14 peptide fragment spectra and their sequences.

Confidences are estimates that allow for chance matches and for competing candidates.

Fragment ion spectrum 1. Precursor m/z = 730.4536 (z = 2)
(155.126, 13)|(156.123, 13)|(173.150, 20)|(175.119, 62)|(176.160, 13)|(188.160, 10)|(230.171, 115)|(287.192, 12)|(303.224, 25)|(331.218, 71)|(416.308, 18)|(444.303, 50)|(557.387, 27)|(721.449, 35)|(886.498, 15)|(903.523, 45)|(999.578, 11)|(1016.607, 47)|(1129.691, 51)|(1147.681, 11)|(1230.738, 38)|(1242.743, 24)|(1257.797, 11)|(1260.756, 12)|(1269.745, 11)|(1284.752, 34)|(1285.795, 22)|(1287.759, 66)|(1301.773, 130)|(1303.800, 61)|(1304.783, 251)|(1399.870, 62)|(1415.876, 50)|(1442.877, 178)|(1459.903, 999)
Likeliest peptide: (+229.16)-TIIGQK(+229.16)GER 0.99
Elemental formula: C58[13C]8H116N16[15N]2O18; Cleavages seen: 4 of 8
Peak labels:
y1: 175.119
whole tag: 230.171
a1: 303.224
b1: 331.218
a2: 416.308
b2: 444.303
b3: 557.387
precursor-H2O++: 721.449
y6-NH3: 886.498
y6: 903.523
y7-NH3: 999.578
y7: 1016.607
y8: 1129.691
a8: 1257.797
b8: 1285.795
precursor: 1459.903

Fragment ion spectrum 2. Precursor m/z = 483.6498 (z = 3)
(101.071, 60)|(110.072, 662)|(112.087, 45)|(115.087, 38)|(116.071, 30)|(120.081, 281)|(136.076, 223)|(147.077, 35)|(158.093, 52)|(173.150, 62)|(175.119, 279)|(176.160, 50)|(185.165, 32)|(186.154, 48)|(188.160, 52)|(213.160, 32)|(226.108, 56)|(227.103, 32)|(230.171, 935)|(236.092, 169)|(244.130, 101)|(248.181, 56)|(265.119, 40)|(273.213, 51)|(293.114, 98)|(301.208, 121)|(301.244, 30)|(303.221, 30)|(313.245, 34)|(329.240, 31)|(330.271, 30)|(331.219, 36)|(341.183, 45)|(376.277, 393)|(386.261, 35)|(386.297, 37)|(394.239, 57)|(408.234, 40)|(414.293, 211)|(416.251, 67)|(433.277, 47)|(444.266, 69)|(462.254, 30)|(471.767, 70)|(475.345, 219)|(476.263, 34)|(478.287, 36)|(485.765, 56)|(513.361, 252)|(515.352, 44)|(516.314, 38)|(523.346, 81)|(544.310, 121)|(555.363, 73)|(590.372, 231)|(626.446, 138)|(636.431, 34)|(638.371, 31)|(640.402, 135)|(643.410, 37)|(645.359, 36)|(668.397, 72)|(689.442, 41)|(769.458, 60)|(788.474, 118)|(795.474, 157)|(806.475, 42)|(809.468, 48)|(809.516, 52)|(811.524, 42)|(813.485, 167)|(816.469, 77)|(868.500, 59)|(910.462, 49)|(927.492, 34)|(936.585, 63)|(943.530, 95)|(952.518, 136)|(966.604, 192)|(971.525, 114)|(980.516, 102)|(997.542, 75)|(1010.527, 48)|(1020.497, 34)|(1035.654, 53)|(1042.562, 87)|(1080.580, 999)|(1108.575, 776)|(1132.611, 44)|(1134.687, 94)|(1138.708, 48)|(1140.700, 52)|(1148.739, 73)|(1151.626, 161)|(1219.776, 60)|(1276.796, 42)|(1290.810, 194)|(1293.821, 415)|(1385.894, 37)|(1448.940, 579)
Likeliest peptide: (+229.16)-AIVLYQK(+229.16)R 0.90
Elemental formula: C62[13C]8H119N15[15N]2O15; Cleavages seen: 5 of 7
Peak labels:
imm Q: 101.071
imm R-NH3: 112.087
imm Y: 136.076
y1-NH3: 158.093
y1: 175.119
whole tag: 230.171
a1: 273.213
b1: 301.208
a2: 386.297
b2: 414.293
b3: 513.361
y2-NH3: 515.352
b4: 626.446
y3-NH3: 643.410
y4-NH3: 806.475
y5: 936.585
y6: 1035.654
y7: 1148.739
precursor: 1448.940

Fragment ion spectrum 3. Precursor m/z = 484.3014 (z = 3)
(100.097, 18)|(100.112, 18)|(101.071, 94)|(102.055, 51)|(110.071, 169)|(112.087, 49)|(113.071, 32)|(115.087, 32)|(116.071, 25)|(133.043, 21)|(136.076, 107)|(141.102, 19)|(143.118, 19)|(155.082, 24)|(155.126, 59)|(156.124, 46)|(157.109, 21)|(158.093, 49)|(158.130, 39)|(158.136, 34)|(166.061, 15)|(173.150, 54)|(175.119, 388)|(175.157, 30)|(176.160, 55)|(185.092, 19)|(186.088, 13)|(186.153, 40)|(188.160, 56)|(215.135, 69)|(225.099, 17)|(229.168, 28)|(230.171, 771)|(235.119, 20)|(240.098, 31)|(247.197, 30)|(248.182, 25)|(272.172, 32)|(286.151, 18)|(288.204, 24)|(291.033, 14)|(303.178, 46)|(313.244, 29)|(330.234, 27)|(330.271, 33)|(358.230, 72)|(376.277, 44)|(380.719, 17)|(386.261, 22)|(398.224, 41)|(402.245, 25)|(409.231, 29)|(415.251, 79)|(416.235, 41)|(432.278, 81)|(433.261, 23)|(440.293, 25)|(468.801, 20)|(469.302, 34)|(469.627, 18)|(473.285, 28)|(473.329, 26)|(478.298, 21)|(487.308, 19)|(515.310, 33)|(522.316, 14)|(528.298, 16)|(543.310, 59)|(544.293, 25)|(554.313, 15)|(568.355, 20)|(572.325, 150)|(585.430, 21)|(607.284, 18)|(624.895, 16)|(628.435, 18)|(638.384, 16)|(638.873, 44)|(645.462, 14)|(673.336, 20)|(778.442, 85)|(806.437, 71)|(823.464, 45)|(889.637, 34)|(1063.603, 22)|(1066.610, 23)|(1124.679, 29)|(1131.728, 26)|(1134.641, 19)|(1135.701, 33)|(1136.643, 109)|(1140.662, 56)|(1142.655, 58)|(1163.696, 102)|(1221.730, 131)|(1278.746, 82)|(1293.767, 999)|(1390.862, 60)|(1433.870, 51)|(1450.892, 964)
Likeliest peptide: (+229.16)-PSTGPHK(+229.16)LR 0.85
Elemental formula: C59[13C]8H113N17[15N]2O16; Cleavages seen: 6 of 8
Peak labels:
imm H: 110.071
imm R-NH3: 112.087
y1-H2O: 157.109
y1-NH3: 158.093
y1: 175.119
whole tag: 230.171
y2: 288.204
a2: 386.261
y5++: 440.293
y6++: 468.801
precursor-H2O+++: 478.298
a3: 487.308
b4-H2O: 554.313
b4: 572.325
y3-NH3: 628.435
y3: 645.462
a6: 778.442
b6: 806.437
y8: 1124.679
a7: 1135.701
b7: 1163.696
precursor: 1450.892

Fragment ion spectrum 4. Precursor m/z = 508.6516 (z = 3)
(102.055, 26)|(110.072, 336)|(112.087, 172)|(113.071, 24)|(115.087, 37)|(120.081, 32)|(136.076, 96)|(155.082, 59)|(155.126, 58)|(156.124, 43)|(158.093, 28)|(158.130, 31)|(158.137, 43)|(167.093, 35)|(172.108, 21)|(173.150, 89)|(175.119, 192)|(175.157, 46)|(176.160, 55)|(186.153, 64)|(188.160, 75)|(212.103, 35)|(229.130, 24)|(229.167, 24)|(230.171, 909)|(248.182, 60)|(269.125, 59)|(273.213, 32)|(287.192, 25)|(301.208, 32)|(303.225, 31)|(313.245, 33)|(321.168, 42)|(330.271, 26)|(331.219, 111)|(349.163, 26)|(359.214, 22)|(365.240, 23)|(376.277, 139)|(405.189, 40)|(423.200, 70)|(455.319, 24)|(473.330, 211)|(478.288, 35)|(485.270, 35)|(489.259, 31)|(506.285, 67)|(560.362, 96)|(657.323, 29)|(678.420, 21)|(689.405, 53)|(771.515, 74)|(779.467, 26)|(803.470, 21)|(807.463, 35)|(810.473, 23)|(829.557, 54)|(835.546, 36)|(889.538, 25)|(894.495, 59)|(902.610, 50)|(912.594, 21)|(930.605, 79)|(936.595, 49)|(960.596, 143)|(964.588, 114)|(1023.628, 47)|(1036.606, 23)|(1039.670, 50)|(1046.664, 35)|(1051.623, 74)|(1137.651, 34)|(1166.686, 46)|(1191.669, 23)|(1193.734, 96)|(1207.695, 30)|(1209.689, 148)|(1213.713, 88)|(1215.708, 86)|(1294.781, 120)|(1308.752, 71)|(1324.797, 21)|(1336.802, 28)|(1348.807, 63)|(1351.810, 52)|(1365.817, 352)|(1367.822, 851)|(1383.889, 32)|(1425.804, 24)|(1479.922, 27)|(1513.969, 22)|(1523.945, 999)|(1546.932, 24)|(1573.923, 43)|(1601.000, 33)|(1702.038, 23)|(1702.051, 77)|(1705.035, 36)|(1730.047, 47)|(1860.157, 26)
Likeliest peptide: (+229.16)-TFK(+229.16)ESPK(+229.16) 0.90
Elemental formula: C62[13C]12H121N12[15N]3O18; Cleavages seen: 6 of 6
Peak labels:
imm E: 102.055
imm F: 120.081
whole tag: 230.171
a1: 303.225
b1: 331.219
y1: 376.277
y2-H2O: 455.319
y2: 473.330
b2: 478.288
y3: 560.362
y4: 689.405
b3: 835.546
a4: 936.595
b4: 964.588
a5: 1023.628
y5: 1046.664
b5: 1051.623
y6: 1193.734
precursor: 1523.945

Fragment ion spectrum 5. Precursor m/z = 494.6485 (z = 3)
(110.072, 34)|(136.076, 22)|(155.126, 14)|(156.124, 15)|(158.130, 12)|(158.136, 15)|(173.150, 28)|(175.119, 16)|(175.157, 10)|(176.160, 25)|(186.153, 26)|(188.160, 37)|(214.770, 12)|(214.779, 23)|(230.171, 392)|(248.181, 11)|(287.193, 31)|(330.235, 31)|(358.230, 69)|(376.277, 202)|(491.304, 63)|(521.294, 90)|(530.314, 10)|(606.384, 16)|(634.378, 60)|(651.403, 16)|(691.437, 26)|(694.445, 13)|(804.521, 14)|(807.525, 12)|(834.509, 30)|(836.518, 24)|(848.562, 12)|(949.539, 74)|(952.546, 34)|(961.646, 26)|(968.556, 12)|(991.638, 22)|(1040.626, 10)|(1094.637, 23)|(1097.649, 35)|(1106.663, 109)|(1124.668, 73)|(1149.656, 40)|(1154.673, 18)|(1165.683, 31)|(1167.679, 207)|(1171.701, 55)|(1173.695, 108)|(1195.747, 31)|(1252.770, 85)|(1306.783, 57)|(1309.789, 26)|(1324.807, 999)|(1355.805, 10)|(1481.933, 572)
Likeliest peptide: (+229.16)-GAYLK(+229.16)DK(+229.16) 0.99
Elemental formula: C60[13C]12H119N12[15N]3O17; Cleavages seen: 6 of 6
Peak labels:
imm Y: 136.076
whole tag: 230.171
b1: 287.193
a2: 330.235
b2: 358.230
y1: 376.277
y2: 491.304
b3: 521.294
a4: 606.384
b4: 634.378
y3: 848.562
y4: 961.646
b5: 991.638
b6: 1106.663
y6: 1195.747
precursor: 1481.933

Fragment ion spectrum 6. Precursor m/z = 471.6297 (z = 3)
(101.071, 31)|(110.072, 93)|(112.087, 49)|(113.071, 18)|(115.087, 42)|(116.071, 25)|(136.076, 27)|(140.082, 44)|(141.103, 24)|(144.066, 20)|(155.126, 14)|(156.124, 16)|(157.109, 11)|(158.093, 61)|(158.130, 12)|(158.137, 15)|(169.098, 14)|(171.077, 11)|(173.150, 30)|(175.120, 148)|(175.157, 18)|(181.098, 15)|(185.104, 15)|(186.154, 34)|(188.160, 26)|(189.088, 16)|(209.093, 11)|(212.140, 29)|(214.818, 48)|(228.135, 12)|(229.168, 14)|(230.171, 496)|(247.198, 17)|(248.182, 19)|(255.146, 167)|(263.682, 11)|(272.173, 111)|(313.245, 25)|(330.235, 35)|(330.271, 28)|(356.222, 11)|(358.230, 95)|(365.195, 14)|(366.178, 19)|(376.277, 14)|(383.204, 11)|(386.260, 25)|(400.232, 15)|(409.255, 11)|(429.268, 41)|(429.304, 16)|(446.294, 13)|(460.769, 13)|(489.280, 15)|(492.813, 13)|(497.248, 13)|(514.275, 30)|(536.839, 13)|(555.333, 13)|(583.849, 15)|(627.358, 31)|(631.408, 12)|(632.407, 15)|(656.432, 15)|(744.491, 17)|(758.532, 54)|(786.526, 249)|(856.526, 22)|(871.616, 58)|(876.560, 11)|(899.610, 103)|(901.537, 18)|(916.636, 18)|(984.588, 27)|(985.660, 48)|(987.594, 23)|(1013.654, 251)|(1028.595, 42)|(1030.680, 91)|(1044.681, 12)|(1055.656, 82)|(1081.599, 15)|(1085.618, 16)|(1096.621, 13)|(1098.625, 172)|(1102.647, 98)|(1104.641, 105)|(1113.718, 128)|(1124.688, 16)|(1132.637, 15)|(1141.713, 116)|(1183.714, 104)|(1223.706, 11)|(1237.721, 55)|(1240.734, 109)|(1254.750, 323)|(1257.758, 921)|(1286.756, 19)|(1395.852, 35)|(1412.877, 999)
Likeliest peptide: (+229.16)-QAK(+229.16)LNQPR 0.99
Elemental formula: C56[13C]8H111N17[15N]2O16; Cleavages seen: 7 of 7
Peak labels:
imm Q: 101.071
imm R-NH3: 112.087
y1-H2O: 157.109
y1-NH3: 158.093
y1: 175.120
whole tag: 230.171
y2-NH3: 255.146
y2: 272.173
a1: 330.235
b1: 358.230
y3-NH3: 383.204
y3: 400.232
b2: 429.268
y6++: 492.813
y4-NH3: 497.248
y4: 514.275
y5: 627.358
int(AK(+229.16)LN): 656.432
a3: 758.532
b3: 786.526
a4: 871.616
b4: 899.610
a5: 985.660
b5: 1013.654
y7: 1055.656
a6: 1113.718
b6-NH3: 1124.688
b6: 1141.713
precursor: 1412.877

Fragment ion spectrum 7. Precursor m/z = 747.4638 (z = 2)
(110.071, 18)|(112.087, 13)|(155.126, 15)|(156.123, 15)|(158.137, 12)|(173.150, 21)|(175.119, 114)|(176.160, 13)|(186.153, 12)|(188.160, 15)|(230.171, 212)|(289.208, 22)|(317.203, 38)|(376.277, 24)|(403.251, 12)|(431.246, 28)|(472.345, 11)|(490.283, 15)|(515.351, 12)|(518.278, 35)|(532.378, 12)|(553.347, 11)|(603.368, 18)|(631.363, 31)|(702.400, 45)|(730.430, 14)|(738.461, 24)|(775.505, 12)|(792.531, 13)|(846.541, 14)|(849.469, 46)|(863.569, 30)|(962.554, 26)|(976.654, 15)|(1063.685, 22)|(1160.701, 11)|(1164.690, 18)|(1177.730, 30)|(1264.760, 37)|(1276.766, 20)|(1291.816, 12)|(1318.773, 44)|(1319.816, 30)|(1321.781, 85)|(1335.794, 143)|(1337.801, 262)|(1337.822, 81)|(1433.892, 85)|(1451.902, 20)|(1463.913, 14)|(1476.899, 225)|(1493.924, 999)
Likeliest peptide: (+229.16)-SNSLAFIK(+229.16)R 0.99
Elemental formula: C62[13C]8H118N16[15N]2O17; Cleavages seen: 8 of 8
Peak labels:
imm R-NH3: 112.087
y1: 175.119
whole tag: 230.171
a1: 289.208
b1: 317.203
a2: 403.251
b2: 431.246
a3: 490.283
y2-NH3: 515.351
b3: 518.278
y2: 532.378
a4: 603.368
b4: 631.363
b5: 702.400
precursor-H2O++: 738.461
y4-NH3: 775.505
y4: 792.531
y5-NH3: 846.541
b6: 849.469
y5: 863.569
b7: 962.554
y6: 976.654
y7: 1063.685
y8-NH3: 1160.701
y8: 1177.730
a8: 1291.816
b8: 1319.816
precursor: 1493.924

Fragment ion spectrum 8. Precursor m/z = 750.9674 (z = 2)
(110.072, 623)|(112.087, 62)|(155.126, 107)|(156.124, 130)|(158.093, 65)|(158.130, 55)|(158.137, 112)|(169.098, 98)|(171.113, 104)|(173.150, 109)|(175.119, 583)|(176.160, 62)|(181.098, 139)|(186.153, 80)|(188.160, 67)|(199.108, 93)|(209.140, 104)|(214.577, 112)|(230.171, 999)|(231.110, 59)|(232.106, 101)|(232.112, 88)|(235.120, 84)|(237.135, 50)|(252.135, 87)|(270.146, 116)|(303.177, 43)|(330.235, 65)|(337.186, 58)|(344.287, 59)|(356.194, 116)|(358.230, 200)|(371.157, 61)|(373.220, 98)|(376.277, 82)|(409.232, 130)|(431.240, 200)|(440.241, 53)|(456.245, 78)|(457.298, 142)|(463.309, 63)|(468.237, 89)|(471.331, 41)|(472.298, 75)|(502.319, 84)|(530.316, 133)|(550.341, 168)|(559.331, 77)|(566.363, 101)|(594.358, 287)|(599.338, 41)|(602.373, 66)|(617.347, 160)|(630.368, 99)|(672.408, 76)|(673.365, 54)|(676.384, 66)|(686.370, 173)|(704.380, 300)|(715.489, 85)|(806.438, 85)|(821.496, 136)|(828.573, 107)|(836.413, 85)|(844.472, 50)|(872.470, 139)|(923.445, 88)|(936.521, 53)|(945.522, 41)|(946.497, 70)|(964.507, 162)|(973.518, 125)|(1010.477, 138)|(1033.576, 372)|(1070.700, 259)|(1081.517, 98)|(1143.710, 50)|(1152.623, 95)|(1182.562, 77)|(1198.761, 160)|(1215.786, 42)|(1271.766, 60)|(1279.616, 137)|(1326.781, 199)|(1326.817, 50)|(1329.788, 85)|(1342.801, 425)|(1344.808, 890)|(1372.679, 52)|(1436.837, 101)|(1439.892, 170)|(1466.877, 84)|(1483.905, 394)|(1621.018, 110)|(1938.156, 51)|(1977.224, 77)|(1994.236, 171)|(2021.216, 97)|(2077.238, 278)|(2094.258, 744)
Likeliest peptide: (+229.16)-QK(+229.16)LLEQQR 0.90
Elemental formula: C60[13C]8H119N17[15N]2O18; Cleavages seen: 7 of 7
Peak labels:
imm R-NH3: 112.087
y1-NH3: 158.093
y1: 175.119
whole tag: 230.171
y2: 303.177
a1: 330.235
y5++: 337.186
b1: 358.230
y3: 431.240
b4++: 471.331
y5: 673.365
b2: 715.489
b3: 828.573
b5: 1070.700
y7: 1143.710
b6: 1198.761
b7: 1326.817

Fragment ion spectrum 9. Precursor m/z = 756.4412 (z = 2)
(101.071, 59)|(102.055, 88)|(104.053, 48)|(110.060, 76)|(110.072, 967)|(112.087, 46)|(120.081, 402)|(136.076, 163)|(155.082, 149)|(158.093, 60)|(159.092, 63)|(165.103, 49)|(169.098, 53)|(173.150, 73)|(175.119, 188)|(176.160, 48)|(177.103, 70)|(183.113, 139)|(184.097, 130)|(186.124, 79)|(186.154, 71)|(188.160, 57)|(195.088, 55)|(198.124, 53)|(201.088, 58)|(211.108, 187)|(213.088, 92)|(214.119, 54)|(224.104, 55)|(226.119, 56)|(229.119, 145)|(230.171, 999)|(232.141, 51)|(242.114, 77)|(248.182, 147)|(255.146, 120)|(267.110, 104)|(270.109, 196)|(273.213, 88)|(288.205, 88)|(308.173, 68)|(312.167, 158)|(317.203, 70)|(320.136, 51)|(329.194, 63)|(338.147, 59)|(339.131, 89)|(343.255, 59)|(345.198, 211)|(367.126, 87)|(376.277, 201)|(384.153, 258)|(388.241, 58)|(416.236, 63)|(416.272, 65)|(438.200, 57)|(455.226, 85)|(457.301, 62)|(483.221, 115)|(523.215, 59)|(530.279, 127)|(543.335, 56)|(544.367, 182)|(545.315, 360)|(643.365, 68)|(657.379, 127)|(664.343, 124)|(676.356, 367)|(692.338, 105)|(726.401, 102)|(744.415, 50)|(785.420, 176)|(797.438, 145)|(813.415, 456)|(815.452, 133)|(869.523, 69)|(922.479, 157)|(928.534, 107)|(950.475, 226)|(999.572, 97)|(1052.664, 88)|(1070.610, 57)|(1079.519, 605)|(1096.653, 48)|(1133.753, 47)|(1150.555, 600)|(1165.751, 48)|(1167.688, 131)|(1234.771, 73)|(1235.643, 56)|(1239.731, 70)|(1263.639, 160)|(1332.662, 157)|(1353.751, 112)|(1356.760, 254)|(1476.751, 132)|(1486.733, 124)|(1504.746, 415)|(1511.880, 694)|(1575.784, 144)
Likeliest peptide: (+229.16)-DANLTALAAIGPR 0.90
Elemental formula: C63[13C]4H115N18[15N]O20; Cleavages seen: 11 of 12
Peak labels:
imm R-NH3: 112.087
y1-NH3: 158.093
y1: 175.119
whole tag: 230.171
y2-NH3: 255.146
y3-NH3: 312.167
a1: 317.203
y3: 329.194
b1: 345.198
a2: 388.241
b2: 416.236
b3: 530.279
b4: 643.365
b5-H2O: 726.401
b5: 744.415
b6-H2O: 797.438
b6: 815.452
y9: 869.523
b7: 928.534
b8: 999.572
b9: 1070.610
y11: 1096.653
y12: 1167.688
precursor: 1511.880

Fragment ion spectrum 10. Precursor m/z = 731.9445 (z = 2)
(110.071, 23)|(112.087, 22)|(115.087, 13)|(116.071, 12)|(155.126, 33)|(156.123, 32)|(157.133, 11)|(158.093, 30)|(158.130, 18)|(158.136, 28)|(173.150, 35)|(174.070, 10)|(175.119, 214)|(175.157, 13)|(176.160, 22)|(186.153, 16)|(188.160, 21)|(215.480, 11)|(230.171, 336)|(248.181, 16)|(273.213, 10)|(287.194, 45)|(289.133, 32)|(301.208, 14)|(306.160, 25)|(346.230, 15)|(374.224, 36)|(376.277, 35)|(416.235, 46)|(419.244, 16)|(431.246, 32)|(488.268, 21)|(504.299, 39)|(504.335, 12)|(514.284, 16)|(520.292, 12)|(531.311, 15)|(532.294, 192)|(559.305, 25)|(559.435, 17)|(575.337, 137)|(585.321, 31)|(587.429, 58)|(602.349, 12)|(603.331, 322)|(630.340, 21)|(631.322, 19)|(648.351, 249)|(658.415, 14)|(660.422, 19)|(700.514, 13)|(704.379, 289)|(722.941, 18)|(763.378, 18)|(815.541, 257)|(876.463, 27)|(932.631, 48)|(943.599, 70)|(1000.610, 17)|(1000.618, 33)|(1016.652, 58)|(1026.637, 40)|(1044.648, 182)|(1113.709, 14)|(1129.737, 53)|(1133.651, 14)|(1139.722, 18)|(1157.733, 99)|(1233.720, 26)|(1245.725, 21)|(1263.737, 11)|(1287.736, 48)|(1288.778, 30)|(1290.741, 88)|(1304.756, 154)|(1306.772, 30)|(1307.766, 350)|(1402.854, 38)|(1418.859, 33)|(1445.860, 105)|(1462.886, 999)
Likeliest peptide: (+229.16)-K(+229.16)LDQTIMR 0.99
Elemental formula: C58[13C]8H117N15[15N]2O17S; Cleavages seen: 7 of 7
Peak labels:
imm R-NH3: 112.087
y1-NH3: 158.093
y1: 175.119
whole tag: 230.171
y2-NH3: 289.133
y2: 306.160
y3: 419.244
y4: 520.292
a1: 559.435
b1: 587.429
y5-H2O: 630.340
y5-NH3: 631.322
y5: 648.351
b2: 700.514
precursor-H2O++: 722.941
y6: 763.378
b3: 815.541
y7: 876.463
b4: 943.599
a5: 1016.652
b5-H2O: 1026.637
b5: 1044.648
a6: 1129.737
b6-H2O: 1139.722
b6: 1157.733
b7: 1288.778
precursor: 1462.886

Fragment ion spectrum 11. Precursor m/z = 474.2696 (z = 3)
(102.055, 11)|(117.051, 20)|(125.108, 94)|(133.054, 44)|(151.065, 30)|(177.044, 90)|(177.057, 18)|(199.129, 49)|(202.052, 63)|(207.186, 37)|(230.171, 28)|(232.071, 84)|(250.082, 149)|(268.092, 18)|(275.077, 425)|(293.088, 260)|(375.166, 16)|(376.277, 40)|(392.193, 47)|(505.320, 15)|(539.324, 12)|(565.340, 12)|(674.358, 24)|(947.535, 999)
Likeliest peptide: (+229.16)-DLSELEEK(+229.16) 0.90
Elemental formula: C56[13C]8H107N11[15N]2O22; Cleavages seen: 3 of 7
Peak labels:
imm E: 102.055
whole tag: 230.171
y1: 376.277
y2: 505.320
b4: 674.358

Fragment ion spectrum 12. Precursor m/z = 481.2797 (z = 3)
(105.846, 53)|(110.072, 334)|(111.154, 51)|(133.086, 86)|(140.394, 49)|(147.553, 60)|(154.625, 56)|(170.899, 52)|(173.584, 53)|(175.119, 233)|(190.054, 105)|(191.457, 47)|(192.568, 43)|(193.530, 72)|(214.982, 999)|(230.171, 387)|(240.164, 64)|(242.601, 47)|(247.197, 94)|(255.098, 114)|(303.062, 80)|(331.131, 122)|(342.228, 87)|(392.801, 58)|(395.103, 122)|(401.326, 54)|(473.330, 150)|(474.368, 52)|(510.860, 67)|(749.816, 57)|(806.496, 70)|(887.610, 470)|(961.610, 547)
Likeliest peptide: (+42.01)-M(+15.99)EVHGK(+229.16)PK(+229.16) 0.90
Elemental formula: C58[13C]8H110N14[15N]2O17S; Cleavages seen: 4 of 7
Peak labels:
imm H: 110.072
b1: 190.054
whole tag: 230.171
b2-CH4SO: 255.098
y5+++: 342.228
y2: 473.330
y4: 887.610

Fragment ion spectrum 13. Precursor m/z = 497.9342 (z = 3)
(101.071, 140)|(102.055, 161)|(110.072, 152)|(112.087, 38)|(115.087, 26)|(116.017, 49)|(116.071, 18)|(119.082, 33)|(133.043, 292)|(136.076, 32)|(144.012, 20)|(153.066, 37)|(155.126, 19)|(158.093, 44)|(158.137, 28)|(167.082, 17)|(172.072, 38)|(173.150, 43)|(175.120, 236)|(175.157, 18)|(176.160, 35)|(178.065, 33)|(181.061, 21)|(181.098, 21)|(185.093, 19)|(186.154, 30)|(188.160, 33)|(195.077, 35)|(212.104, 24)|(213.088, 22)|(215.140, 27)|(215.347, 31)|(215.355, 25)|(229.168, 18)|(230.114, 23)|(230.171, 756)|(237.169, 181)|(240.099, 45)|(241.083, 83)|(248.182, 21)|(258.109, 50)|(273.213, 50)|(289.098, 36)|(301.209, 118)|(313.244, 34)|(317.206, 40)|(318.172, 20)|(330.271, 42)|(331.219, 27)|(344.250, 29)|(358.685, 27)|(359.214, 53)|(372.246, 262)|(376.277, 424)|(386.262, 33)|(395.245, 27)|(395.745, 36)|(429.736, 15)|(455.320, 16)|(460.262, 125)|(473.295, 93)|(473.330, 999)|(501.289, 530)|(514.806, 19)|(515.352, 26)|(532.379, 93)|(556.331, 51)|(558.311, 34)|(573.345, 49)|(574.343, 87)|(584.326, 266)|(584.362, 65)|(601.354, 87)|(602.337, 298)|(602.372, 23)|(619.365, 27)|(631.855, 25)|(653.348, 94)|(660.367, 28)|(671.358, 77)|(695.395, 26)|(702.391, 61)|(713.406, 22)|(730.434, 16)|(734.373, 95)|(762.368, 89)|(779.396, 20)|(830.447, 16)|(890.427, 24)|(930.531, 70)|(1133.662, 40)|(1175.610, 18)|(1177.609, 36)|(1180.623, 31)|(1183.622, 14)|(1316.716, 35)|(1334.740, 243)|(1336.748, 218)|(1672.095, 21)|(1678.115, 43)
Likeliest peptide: (+229.16)-AAETC(+57.02)QEPK(+229.16) 0.99
Elemental formula: C57[13C]8H108N14[15N]2O21S; Cleavages seen: 8 of 8
Peak labels:
imm Q: 101.071
imm E: 102.055
imm C(cam): 133.043
int(QE-CO): 230.114
whole tag: 230.171
y2++: 237.169
int(QE-H2O): 240.099
int(QE): 258.109
a1: 273.213
int(C(+57.02)Q): 289.098
b1: 301.209
a2: 344.250
b2: 372.246
y1: 376.277
y2-H2O: 455.320
a3: 473.295
y2: 473.330
b3: 501.289
a4: 574.343
b4-H2O: 584.326
y3-H2O: 584.362
b4: 602.337
y3: 602.372
y4-NH3: 713.406
y4: 730.434
a5: 734.373
b5: 762.368
b6: 890.427

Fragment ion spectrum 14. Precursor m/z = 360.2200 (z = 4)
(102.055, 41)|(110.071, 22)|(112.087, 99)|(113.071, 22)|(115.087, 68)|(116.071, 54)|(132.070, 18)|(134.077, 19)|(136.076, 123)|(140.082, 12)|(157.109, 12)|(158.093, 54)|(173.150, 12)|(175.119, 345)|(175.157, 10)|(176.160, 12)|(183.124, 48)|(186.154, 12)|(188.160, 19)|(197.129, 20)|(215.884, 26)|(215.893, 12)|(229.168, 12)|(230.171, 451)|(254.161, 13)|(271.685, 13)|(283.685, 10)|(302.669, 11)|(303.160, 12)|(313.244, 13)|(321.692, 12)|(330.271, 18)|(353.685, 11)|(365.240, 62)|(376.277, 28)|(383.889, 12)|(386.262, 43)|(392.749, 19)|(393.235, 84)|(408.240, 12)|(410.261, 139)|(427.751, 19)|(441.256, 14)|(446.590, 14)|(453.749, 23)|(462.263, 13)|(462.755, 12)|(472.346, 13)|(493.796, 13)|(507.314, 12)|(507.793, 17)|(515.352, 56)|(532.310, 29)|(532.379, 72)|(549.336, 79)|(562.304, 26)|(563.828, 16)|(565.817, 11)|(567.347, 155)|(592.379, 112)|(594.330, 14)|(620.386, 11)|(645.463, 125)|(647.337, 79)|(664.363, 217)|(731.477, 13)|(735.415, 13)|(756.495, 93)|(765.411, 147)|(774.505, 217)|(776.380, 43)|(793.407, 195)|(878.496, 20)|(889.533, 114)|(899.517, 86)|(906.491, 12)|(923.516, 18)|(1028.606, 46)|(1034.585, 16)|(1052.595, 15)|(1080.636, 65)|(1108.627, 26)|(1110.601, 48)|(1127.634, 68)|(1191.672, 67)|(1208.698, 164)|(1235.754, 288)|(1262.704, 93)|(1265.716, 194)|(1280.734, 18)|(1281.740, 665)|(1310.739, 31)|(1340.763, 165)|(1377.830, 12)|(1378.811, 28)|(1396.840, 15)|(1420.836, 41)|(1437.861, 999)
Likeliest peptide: (+229.16)-YRDELK(+229.16)R 0.99
Elemental formula: C58[13C]8H110N16[15N]2O17; Cleavages seen: 6 of 6
Peak labels:
imm E: 102.055
imm R-NH3: 112.087
imm Y: 136.076
y1-H2O: 157.109
y1-NH3: 158.093
y1: 175.119
whole tag: 230.171
a1: 365.240
b1: 393.235
b5++: 453.749
y2-NH3: 515.352
b2-NH3: 532.310
y2: 532.379
b2: 549.336
y3: 645.463
b3-NH3: 647.337
b3: 664.363
y4-H2O: 756.495
a4: 765.411
y4: 774.505
b4-NH3: 776.380
b4: 793.407
a5: 878.496
y5: 889.533
b5: 906.491
y6-NH3: 1028.606
precursor: 1437.861

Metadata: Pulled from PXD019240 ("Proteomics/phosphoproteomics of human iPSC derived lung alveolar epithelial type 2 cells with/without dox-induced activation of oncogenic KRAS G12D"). Sample species: Homo sapiens. Digestion: trypsin. The instrument used was Q Exactive HF-X. The software merged each recognised isotope cluster into one peak at charge 1.